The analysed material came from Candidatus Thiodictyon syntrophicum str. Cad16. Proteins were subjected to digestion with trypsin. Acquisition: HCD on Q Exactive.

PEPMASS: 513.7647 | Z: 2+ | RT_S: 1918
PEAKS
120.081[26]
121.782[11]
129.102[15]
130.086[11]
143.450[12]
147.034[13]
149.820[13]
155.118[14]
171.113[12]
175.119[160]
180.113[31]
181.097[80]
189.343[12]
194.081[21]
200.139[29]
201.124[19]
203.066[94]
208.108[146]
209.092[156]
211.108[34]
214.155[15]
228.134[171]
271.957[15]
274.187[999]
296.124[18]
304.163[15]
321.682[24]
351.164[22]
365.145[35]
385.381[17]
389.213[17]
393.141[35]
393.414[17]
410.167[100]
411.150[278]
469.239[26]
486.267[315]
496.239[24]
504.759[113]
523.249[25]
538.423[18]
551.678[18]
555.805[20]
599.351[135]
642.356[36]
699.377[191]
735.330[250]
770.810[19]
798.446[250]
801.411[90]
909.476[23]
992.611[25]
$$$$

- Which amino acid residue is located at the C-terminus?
  R (arginine).

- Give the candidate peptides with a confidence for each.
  {"QPSDIPDVR": 0.99}

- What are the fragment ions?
  y1+ (175.119); int(SD) (203.066); b2-H2O+ (208.108); b2-NH3+ (209.092); y2+ (274.187); b3-NH3+ (296.124); y3+ (389.213); b4-H2O+ (410.167); b4-NH3+ (411.150); y4-NH3+ (469.239); y4+ (486.267); precursor-H2O++ (504.759); b5-H2O+ (523.249); y5+ (599.351); b7-H2O+ (735.330); y7+ (801.411)

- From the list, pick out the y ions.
  y1, y2, y3, y4, y5 and y7.